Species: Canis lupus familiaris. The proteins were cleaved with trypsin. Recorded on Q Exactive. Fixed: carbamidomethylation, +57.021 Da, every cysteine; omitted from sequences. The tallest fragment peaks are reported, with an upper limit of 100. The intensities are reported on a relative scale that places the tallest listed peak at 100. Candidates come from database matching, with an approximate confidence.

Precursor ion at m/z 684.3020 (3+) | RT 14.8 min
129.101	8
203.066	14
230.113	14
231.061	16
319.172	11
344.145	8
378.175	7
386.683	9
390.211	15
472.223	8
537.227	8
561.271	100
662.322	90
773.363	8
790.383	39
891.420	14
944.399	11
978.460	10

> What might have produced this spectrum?
DDLGKGDNEESTQTGNAGSR [firm]

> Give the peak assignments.
319.172: y3; 390.211: y4; 561.271: y6; 662.322: y7; 790.383: y8; 891.420: y9; 978.460: y10; 231.061: b2; 344.145: b3; 944.399: b9; 537.227: b10²⁺; 773.363: y8-NH3; 386.683: y8-H2O²⁺; 203.066: a2; 230.113: int(TQ)